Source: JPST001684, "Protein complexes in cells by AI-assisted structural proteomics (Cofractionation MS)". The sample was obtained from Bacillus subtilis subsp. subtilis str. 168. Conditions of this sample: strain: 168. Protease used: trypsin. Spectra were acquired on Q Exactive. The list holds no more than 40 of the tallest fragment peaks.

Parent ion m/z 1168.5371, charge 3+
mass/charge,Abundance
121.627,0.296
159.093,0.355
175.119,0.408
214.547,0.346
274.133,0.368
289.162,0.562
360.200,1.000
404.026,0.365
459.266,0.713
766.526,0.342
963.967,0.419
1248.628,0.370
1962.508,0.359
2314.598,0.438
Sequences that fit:
  GKYDDNFPLVVWQTGSGTQSNM[+15.9949]NM[+15.9949]NEVVANR: low, 60%
  something unlisted: low, 40%
Peaks accounted for: 159.093 = imm(W), 175.119 = y1, 289.162 = y2, 360.200 = y3, 459.266 = y4, 1248.628 = b11